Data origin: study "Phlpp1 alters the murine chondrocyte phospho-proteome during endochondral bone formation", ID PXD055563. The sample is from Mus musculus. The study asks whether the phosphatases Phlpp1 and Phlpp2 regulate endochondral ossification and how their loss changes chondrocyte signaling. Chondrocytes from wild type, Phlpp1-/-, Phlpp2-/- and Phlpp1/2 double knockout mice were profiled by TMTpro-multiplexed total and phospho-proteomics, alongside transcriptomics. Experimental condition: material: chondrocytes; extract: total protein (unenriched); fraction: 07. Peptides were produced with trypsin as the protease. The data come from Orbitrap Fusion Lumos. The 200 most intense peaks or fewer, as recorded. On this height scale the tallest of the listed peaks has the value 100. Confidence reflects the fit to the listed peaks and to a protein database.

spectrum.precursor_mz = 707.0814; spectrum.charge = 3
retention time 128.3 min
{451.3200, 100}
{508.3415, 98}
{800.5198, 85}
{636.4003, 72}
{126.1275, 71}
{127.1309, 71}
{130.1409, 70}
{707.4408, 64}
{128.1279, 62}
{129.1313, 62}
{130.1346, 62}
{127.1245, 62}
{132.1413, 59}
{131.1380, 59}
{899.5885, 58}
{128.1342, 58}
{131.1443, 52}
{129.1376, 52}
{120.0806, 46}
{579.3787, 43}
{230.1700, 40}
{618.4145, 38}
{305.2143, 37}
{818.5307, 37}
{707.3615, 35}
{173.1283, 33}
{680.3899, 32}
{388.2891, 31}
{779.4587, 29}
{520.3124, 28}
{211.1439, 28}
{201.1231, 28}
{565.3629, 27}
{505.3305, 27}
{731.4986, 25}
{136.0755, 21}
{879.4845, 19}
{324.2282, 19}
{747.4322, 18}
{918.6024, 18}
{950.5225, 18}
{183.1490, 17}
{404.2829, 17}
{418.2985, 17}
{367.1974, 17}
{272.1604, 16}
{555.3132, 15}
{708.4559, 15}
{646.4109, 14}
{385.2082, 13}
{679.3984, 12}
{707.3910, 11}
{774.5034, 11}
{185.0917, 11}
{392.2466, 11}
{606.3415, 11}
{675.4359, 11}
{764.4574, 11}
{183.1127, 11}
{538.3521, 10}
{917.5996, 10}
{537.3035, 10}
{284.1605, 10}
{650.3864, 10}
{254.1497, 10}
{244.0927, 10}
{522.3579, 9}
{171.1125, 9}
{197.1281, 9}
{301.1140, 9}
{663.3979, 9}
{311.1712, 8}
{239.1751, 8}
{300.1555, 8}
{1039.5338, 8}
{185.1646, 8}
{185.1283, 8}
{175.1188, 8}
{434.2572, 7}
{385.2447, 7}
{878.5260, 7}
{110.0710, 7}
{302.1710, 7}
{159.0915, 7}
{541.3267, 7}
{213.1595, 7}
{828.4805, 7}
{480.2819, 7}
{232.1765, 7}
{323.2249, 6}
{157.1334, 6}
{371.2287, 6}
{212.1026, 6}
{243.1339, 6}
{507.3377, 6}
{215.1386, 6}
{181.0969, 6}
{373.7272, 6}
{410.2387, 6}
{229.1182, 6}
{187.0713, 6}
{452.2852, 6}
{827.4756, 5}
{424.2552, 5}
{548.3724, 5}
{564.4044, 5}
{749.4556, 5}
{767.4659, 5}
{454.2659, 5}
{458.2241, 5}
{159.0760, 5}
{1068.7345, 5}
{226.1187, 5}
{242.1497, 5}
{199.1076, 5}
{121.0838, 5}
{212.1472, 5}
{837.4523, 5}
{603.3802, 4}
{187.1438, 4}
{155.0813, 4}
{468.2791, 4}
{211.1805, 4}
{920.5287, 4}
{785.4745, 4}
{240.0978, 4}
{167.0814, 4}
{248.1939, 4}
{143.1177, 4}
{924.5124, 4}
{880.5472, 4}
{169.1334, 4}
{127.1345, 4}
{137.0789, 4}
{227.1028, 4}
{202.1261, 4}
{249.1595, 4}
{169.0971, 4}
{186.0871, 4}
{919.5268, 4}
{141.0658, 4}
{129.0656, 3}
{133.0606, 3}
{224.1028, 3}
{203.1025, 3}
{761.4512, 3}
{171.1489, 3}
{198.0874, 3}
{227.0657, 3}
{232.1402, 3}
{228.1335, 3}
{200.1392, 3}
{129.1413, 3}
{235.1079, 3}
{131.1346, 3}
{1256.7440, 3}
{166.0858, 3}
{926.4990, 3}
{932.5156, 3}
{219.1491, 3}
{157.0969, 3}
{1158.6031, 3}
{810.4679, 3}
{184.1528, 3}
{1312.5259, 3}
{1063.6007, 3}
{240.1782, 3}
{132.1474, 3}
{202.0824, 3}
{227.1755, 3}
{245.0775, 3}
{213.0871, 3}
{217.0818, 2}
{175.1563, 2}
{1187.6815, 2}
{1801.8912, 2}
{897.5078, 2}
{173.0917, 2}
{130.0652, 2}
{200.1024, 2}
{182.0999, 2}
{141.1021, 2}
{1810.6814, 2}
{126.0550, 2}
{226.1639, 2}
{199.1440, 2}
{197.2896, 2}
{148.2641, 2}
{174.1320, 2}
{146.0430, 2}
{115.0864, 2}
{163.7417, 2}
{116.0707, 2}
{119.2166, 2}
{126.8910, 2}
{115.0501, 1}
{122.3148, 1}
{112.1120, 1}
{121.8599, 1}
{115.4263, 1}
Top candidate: SLTTLGLVISALADQGAGK(tmtpro) (near certain)
Modified residues: a TMTpro tag on K19
Chemical formula: C87[13C]7H164N22[15N]2O30
Precursor error: +0.1 ppm
Protein's organism: Mus musculus
Precursor neutral mass: 2118.222 Da
Explained peaks: 451.3200: y1+; 508.3415: y2+; 636.4003: y4+; 126.1275: reporter; 127.1309: reporter; 130.1409: reporter; 128.1279: reporter; 129.1313: reporter; 130.1346: reporter; 127.1245: reporter; 132.1413: reporter; 131.1380: reporter; 128.1342: reporter; 131.1443: reporter; 129.1376: reporter; 579.3787: y3+; 305.2143: tag ion; 173.1283: a2+; 201.1231: b2+; 879.4845: y6+; 747.4322: y5-NH3+; 950.5225: y7+; 272.1604: int TLG; 555.3132: b6-H2O+; 385.2082: b4-H2O+; 764.4574: y5+; 183.1127: b2-H2O+; 284.1605: b3-H2O+; 254.1497: int TLG-H2O; 301.1140: int DQG; 300.1555: int LAD; 385.2447: int TLGL; 302.1710: b3+; 371.2287: int VISA; 767.4659: b8-H2O+; 785.4745: b8+; 880.5472: b9-H2O+; 127.1345: reporter; 202.1261: b2+ isotope; 186.0871: int GAG; 129.1413: reporter; 131.1346: reporter; 932.5156: y7-H2O+; 1063.6007: y8+; 132.1474: reporter; 226.1639: y1++; 174.1320: a2+ isotope